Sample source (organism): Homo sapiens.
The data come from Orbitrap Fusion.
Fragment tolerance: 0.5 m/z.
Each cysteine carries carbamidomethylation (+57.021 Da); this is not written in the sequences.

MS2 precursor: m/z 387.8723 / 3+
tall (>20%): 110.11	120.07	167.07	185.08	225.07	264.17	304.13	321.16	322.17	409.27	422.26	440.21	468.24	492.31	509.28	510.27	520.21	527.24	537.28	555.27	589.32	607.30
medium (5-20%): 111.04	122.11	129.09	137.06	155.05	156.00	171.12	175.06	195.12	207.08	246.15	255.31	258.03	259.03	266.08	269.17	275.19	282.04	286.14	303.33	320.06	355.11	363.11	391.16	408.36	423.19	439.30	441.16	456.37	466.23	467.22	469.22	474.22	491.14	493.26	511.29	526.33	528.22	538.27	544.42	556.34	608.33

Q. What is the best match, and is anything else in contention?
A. R[Label:13C(6)15N(4)]PGFSPTSHR[Label:13C(6)15N(4)]
Probability: 99%

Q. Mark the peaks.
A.
mz,ion
110.11,imm(H)
120.07,imm(F)
167.07,y1-H2O
185.08,y1
246.15,b2-H2O
264.17,b2
321.16,b3
322.17,y2
391.16,y3-H2O
409.27,y3
468.24,b4
469.22,b4 13C
510.27,y4
511.29,y4 13C
555.27,b5
556.34,b5 13C
607.30,y5
608.33,y5 13C

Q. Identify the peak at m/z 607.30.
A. mz=607.30; ion=y5; description=the last 5 residues (PTSHR), charge 1+

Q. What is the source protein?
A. General transcription factor 3C polypeptide 2 (GTF3C2, Q8WUA4), residues 897 to 906.

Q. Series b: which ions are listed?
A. b2, b3, b4 and b5.